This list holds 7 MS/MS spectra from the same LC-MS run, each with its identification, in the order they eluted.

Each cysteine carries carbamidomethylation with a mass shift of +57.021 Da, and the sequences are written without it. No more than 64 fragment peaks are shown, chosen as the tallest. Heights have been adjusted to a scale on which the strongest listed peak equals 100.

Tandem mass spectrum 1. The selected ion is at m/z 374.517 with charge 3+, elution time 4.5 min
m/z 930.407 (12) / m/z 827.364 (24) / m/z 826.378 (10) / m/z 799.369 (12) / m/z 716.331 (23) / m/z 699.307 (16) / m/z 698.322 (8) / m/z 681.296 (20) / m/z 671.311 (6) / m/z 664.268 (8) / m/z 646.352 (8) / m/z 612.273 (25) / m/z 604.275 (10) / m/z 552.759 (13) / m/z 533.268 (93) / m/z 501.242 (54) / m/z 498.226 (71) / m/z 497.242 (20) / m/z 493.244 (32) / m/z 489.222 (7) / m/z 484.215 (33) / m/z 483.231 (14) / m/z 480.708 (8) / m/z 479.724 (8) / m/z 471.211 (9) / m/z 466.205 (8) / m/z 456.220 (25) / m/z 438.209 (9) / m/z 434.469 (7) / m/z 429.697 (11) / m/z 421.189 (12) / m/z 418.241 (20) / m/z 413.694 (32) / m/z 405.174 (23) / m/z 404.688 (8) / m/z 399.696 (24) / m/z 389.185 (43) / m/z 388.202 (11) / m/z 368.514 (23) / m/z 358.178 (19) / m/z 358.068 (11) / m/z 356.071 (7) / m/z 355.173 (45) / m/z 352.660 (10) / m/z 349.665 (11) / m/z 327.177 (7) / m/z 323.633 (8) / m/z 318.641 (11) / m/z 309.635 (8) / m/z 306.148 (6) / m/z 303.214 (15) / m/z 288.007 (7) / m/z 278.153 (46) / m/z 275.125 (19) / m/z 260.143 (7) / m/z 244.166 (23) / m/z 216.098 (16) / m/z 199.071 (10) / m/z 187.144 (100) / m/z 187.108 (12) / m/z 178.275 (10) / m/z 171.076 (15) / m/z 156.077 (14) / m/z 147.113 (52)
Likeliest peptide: QSREQSQMK (99%)
Peak annotations: y(1) = 147.113, y(2) = 278.153, y(4) = 493.244, y(8)++ = 497.242, b(2) = 216.098, b(4) = 501.242, b(6) = 716.331, y(2)-H2O = 260.143, y(3)-H2O = 388.202, y(3)-NH3 = 389.185, y(5)-NH3 = 604.275, b(2)-NH3 = 199.071, b(3)-NH3 = 355.173, b(4)-H2O = 483.231, b(4)-NH3 = 484.215, b(5)-NH3 = 612.273, b(5)-H2O++ = 306.148, b(6)-H2O = 698.322, b(6)-NH3 = 699.307, b(6)-H2O++ = 349.665, b(7)-H2O = 826.378, b(7)-NH3 = 827.364, b(7)-H2O++ = 413.694, prec-H2O+++ = 368.514

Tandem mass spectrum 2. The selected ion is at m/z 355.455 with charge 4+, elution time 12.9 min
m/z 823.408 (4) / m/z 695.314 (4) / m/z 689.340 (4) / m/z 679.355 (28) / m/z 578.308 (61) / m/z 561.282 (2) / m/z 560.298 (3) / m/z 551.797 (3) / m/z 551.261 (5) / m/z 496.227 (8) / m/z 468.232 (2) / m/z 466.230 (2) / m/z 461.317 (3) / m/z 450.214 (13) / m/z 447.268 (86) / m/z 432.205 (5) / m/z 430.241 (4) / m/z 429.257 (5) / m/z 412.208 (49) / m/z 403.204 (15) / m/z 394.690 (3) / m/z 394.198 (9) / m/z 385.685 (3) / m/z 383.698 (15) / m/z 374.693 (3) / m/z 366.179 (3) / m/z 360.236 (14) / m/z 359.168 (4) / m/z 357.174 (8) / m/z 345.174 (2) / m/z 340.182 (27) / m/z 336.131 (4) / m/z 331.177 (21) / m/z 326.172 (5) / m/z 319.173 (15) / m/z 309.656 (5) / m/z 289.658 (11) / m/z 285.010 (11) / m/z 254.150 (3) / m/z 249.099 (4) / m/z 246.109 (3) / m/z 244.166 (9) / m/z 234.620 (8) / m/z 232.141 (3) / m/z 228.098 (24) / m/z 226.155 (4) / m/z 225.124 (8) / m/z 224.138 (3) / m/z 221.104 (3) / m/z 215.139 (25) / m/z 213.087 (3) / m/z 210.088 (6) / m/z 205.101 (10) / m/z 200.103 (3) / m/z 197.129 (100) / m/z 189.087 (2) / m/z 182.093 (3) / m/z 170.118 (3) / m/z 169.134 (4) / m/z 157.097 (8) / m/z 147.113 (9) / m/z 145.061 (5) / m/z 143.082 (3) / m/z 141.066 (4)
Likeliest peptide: SRDHLISRHAVK (90%)
Peak annotations: y(1) = 147.113, b(3) = 359.168, b(4) = 496.227, b(9)++ = 551.797, b(10)-H2O++ = 578.308, a(3) = 331.177, a(4) = 468.232
Likely interfering peptide: EIGSTMSGRK, 3+, precursor 355.85. Ions: y(3) = 360.236, y(4) = 447.268, y(6) = 679.355, y(8) = 823.408

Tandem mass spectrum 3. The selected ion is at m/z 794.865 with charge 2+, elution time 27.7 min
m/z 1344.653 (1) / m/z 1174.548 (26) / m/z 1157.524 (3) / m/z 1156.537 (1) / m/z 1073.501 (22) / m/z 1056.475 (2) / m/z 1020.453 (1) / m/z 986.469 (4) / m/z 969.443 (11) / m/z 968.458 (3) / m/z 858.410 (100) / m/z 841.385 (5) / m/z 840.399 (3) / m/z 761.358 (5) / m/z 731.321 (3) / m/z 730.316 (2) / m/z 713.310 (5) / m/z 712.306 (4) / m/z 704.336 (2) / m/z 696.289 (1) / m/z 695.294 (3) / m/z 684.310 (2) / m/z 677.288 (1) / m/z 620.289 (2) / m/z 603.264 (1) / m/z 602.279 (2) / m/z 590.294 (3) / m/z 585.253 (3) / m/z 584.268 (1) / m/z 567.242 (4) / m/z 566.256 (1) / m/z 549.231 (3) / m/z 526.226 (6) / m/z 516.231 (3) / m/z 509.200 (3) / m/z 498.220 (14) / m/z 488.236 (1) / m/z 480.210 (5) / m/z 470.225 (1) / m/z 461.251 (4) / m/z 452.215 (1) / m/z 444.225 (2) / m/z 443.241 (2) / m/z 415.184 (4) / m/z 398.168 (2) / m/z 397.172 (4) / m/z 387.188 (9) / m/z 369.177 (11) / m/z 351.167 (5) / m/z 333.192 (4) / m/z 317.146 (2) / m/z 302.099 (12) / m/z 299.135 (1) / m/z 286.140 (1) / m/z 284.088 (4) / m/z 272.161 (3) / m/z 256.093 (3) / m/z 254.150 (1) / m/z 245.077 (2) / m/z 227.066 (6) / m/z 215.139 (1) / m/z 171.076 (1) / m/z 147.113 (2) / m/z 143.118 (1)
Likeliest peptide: EDGLTSQPGNEQWK (99%)
Peak annotations: y(1) = 147.113, y(2) = 333.192, y(3) = 461.251, y(4) = 590.294, y(5) = 704.336, y(6) = 761.358, y(7) = 858.410, y(8) = 986.469, y(9) = 1073.501, y(10) = 1174.548, y(12) = 1344.653, b(2) = 245.077, b(3) = 302.099, b(4) = 415.184, b(5) = 516.231, b(6) = 603.264, b(7) = 731.321, y(3)-H2O = 443.241, y(3)-NH3 = 444.225, y(7)-H2O = 840.399, y(7)-NH3 = 841.385, y(8)-H2O = 968.458, y(8)-NH3 = 969.443, y(9)-NH3 = 1056.475, y(10)-H2O = 1156.537, y(10)-NH3 = 1157.524, b(2)-H2O = 227.066, b(3)-H2O = 284.088, b(4)-H2O = 397.172, b(5)-H2O = 498.220, b(6)-H2O = 585.253, b(7)-H2O = 713.310, a(4) = 387.188, a(5) = 488.236, internal LT = 215.139, internal GLT-H2O = 254.150, internal GLT = 272.161, internal DGL = 286.140, internal TSQ-H2O = 299.135, internal TSQ = 317.146, internal PGNE = 398.168, internal PGNEQ = 526.226, internal PGNEQW = 712.306

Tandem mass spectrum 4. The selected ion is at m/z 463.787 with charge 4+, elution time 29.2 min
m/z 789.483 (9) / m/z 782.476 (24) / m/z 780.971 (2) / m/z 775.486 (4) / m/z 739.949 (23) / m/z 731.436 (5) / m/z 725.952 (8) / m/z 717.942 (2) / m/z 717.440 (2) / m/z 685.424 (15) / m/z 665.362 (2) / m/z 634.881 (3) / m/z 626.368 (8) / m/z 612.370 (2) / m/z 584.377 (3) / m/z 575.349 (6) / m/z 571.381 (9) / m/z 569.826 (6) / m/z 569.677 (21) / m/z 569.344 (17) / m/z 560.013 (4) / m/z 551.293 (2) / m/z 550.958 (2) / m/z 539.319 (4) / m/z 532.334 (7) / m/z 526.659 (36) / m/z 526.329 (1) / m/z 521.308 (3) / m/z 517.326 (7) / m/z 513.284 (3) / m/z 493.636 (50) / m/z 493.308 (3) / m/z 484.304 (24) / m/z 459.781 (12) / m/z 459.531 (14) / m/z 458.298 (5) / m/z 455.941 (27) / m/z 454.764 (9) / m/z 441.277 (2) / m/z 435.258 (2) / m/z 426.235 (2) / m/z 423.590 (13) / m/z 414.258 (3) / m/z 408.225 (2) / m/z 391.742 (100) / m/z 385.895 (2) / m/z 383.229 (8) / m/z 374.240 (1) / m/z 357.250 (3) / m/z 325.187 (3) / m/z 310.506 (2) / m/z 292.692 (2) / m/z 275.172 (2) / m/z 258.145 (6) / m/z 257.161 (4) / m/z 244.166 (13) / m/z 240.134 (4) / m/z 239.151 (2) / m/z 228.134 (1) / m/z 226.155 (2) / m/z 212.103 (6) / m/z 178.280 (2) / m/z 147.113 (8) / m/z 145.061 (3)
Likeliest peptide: SRNATRSRILLPIVQK (90%)
Peak annotations: y(1) = 147.113, y(2) = 275.172, y(3) = 374.240, y(4)++ = 244.166, y(5) = 584.377, y(5)++ = 292.692, b(8)+++ = 310.506, b(10)+++ = 385.895, b(11)++ = 634.881, b(11)+++ = 423.590, b(12)+++ = 455.941, b(13)++ = 739.949, b(13)+++ = 493.636, b(14)++ = 789.483, b(14)+++ = 526.659, b(15)+++ = 569.344, y(2)-H2O = 257.161, y(2)-NH3 = 258.145, b(9)-NH3++ = 513.284, b(10)-NH3++ = 569.826, b(11)-NH3++ = 626.368, b(13)-NH3++ = 731.436, b(14)-NH3++ = 780.971, prec-NH3++++ = 459.531, internal VQ = 228.134, prec-NH3++++ M+1 = 459.781, b(15)+++ M+1 = 569.677

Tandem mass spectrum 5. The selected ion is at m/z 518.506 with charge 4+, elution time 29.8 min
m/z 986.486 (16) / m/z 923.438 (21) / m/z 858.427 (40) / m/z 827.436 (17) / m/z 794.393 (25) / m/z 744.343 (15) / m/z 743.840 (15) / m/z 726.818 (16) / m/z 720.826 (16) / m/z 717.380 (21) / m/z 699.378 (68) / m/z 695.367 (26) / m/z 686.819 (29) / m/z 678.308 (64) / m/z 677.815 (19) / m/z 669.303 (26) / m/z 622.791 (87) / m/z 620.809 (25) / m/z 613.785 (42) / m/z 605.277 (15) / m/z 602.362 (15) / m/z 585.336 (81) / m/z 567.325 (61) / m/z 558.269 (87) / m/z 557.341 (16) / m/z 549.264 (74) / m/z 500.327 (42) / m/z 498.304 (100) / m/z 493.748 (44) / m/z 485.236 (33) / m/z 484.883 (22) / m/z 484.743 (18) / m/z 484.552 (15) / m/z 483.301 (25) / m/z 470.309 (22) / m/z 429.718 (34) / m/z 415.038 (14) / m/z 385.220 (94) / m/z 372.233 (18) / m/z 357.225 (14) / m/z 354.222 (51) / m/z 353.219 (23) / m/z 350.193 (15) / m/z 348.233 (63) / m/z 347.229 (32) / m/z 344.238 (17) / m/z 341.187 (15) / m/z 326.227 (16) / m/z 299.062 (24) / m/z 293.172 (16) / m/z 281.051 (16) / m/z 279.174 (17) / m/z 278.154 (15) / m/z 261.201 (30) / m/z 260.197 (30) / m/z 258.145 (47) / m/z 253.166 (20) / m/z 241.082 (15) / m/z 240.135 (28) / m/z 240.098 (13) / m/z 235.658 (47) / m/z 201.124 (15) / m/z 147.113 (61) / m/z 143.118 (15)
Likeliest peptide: IRDLSNQEEQYNRFMK (99%)
Peak annotations: y(1) = 147.113, y(2) = 278.154, y(5) = 695.367, y(6) = 858.427, y(6)++ = 429.718, y(7) = 986.486, y(7)++ = 493.748, y(8)++ = 558.269, y(9)++ = 622.791, y(10)++ = 686.819, y(11)++ = 743.840, b(3) = 385.220, b(4) = 498.304, b(5) = 585.336, b(5)++ = 293.172, b(6) = 699.378, b(6)++ = 350.193, b(7) = 827.436, y(7)-NH3++ = 485.236, y(8)-H2O++ = 549.264, y(9)-H2O++ = 613.785, y(10)-H2O++ = 677.815, y(10)-NH3++ = 678.308, b(2)-NH3 = 253.166, b(5)-H2O = 567.325, b(6)-H2O++ = 341.187, a(3) = 357.225, a(4) = 470.309, a(5) = 557.341, internal LS = 201.124, y(11)++ M+1 = 744.343

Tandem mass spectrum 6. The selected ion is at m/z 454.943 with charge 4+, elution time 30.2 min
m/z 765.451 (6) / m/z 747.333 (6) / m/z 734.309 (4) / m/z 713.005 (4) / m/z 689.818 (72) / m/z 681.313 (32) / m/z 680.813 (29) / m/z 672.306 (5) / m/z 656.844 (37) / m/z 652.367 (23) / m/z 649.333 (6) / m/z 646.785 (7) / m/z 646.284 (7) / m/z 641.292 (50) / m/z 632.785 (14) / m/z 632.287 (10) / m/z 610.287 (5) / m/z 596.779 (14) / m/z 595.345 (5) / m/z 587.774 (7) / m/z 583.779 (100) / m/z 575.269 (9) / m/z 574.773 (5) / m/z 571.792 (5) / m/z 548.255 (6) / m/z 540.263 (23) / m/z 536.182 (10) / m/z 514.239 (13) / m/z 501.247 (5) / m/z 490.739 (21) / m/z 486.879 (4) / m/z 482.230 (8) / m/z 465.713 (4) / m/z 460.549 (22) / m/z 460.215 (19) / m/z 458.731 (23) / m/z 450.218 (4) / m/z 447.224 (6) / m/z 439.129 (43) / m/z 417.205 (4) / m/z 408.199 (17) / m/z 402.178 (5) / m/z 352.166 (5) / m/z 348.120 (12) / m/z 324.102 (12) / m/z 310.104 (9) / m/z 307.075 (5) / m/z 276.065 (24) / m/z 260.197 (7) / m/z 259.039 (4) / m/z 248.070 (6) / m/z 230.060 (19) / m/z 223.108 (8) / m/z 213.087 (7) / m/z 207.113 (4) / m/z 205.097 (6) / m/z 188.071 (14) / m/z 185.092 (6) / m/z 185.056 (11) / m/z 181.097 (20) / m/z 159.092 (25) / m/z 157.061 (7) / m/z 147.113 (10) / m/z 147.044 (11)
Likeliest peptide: YCDPDSYHRRDFW (99%)
Peak annotations: y(1) = 205.097, y(2) = 352.166, y(6)++ = 458.731, y(7)++ = 540.263, y(8)++ = 583.779, y(9)++ = 641.292, y(10)++ = 689.818, y(10)+++ = 460.215, y(11)++ = 747.333, b(2) = 324.102, b(3) = 439.129, b(4) = 536.182, y(6)-NH3++ = 450.218, y(8)-H2O++ = 574.773, y(8)-NH3++ = 575.269, y(9)-H2O++ = 632.287, y(9)-NH3++ = 632.785, y(10)-H2O++ = 680.813, internal DP-CO = 185.092, internal DP = 213.087, internal CD-CO = 248.070, internal CD = 276.065, immonium W = 159.092, y(10)+++ M+1 = 460.549, y(10)-H2O++ M+1 = 681.313

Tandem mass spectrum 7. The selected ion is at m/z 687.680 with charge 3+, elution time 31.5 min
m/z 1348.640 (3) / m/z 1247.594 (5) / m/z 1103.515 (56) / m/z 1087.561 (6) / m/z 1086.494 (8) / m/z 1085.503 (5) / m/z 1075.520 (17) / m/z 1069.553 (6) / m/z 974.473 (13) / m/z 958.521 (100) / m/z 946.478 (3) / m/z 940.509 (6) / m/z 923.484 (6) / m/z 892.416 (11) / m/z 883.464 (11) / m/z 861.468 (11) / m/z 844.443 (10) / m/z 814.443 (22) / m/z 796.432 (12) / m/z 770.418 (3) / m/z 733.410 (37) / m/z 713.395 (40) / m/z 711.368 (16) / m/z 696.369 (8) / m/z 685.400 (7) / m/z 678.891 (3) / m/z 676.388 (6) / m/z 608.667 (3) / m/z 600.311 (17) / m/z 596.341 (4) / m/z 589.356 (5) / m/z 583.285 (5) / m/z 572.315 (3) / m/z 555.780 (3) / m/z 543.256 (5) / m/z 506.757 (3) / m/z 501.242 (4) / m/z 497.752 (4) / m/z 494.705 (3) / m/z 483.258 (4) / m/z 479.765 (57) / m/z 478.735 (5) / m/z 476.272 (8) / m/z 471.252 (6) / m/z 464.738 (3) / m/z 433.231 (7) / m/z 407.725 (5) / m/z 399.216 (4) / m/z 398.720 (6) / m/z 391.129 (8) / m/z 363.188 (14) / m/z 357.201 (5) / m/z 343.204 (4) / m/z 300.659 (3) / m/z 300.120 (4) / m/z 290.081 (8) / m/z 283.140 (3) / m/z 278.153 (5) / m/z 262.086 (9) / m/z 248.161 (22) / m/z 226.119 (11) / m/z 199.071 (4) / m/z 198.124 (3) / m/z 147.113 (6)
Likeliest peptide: QTRDVITCEPQGSLIDTK (99%)
Peak annotations: y(1) = 147.113, y(2) = 248.161, y(3) = 363.188, y(4) = 476.272, y(5) = 589.356, y(6) = 676.388, y(7) = 733.410, y(8) = 861.468, y(9) = 958.521, y(9)++ = 479.765, y(10) = 1087.561, y(11) = 1247.594, y(12) = 1348.640, b(4) = 501.242, b(5) = 600.311, b(5)++ = 300.659, b(6) = 713.395, b(6)++ = 357.201, b(7) = 814.443, b(7)++ = 407.725, b(8) = 974.473, b(9) = 1103.515, y(8)-NH3 = 844.443, y(9)-H2O = 940.509, y(9)-NH3++ = 471.252, y(10)-H2O = 1069.553, b(5)-NH3 = 583.285, b(6)-NH3 = 696.369, b(7)-H2O = 796.432, b(7)-H2O++ = 398.720, b(7)-NH3++ = 399.216, b(8)-H2O++ = 478.735, b(9)-H2O = 1085.503, b(9)-NH3 = 1086.494, b(9)-H2O++ = 543.256, a(5) = 572.315, a(6) = 685.400, a(8) = 946.478, a(9) = 1075.520, internal PQ-CO = 198.124, internal PQ = 226.119, internal TC = 262.086, internal PQG = 283.140, internal CE = 290.081, internal TCE = 391.129, internal PQGSL = 483.258, internal PQGSLI = 596.341

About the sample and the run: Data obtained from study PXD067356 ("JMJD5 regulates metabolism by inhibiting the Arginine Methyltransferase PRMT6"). Species listed for the study: Homo sapiens and Mus musculus. Sample conditions: genotype: JMJD5 catalytically dead mutant. Protease for the digest: trypsin. Fragmentation: HCD; instrument: Orbitrap Fusion Lumos.